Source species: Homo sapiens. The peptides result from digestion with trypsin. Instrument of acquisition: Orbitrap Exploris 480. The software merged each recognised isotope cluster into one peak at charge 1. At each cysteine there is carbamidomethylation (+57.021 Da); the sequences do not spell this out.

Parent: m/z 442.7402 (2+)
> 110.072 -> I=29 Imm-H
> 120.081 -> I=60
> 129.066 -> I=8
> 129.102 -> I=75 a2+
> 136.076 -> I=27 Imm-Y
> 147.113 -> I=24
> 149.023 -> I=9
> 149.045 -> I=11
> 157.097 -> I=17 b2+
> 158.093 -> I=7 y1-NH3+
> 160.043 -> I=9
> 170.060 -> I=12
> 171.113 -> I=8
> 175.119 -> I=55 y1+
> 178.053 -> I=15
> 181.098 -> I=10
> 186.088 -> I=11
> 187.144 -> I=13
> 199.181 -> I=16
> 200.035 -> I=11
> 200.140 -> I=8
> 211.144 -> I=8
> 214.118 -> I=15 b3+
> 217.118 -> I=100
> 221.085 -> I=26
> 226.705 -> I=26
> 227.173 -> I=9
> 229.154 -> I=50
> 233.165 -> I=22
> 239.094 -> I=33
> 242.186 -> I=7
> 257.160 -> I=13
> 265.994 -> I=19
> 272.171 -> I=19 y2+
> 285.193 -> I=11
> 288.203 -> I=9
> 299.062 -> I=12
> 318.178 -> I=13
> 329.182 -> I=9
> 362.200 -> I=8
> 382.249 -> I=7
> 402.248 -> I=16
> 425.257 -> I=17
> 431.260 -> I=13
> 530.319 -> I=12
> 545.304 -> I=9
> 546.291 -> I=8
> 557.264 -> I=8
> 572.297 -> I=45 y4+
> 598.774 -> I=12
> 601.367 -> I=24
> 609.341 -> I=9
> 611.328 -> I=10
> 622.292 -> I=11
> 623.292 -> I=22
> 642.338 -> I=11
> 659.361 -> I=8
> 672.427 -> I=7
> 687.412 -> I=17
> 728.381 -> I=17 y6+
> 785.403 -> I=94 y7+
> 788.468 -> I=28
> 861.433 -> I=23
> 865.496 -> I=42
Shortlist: {"VGGVYHPR": "98%"}
PTMs: none
Chemical formula: C40H61N13O10
Monoisotopic mass: 883.4664 Da
Error: -0.7 ppm
Matched intensity: 30%
Cleavages seen: 6 of 7
Protein match: Glutathione S-transferase 3, mitochondrial (MGST3, O14880)
Position in protein: 77-84
Termini: one end was not made by the enzyme